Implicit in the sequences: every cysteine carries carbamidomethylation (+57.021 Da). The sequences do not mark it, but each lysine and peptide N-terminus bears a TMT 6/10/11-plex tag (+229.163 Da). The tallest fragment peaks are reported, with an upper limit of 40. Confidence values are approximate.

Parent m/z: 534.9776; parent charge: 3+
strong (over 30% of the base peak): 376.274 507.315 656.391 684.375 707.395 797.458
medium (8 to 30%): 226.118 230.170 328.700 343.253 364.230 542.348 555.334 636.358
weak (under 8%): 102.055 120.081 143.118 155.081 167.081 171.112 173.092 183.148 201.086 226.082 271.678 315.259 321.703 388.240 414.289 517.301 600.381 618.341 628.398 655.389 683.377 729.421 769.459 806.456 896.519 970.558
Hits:
1) IPDEIVAEMK - 0.99
Mods: only the fixed ones | Calculated mass: 1601.9104 Da | Precursor error: +0.3 ppm | Share of listed intensity explained: 61% | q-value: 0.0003 | Order taken from the database: P2-D3
Assigned peaks: Imm-E 102.055, internal-VA-CO 143.118, internal-VA 171.112, internal-AE-CO 173.092, internal-AE 201.086, cleaved tag 230.170, a1 315.259, b1 343.253, y1 376.274, y2 507.315, b3 555.334, y3-H2O 618.341, y3 636.358, b4 684.375, y4 707.395, a5 769.459, b5 797.458, y5 806.456, b6 896.519

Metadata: Source species: Qipengyuania flava. Sample details: strain: 21-3; genome: CP032228; material: cells; genotype: wild type; medium: 2216E marine broth in artificial seawater. Enzyme: trypsin. Peptides were fragmented with HCD and the spectra were recorded on Q Exactive Plus.